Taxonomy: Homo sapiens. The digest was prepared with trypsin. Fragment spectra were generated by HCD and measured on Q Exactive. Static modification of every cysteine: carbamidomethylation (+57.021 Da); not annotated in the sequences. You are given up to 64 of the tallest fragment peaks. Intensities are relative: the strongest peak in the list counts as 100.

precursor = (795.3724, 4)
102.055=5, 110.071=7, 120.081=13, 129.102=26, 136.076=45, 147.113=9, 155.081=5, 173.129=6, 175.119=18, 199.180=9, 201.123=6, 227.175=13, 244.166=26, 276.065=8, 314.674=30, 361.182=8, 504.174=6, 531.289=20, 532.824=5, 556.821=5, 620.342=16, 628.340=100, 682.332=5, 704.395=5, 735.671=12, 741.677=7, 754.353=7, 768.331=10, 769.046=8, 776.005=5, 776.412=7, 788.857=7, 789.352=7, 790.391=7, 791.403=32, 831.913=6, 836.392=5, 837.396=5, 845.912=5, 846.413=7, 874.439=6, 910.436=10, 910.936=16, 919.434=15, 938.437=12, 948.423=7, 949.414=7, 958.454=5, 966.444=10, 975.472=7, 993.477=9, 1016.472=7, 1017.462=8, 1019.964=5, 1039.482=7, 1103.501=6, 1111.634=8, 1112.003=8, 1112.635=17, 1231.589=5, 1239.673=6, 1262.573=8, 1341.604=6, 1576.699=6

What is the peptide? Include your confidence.
CDIDIRKDLYANNVM[+15.9949]SGGTTM[+15.9949]YPGIADR - 99%

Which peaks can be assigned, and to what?
136.08 imm(Y); 155.08 int. PG; 175.12 y1; 276.07 b2; 314.67 y6++; 361.18 y3; 504.17 b4; 531.29 y5; 628.34 y6; 682.33 b11++; 791.40 y7; 837.40 b14-NH3++; 845.91 b14++; 846.41 b14++ M+1; 874.44 y8-CH4SO; 910.44 b15-H2O++; 910.94 b15-H2O++ M+1; 919.43 b15++; 938.44 y8; 1016.47 b8; 1019.96 b18++; 1039.48 y9; 1112.00 b20-H2O++; 1341.60 y13

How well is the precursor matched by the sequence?
Calc. m/z 795.3705, error +2.4 ppm.

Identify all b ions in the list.
b2, b4, b8, b11, b14, b15 and b18.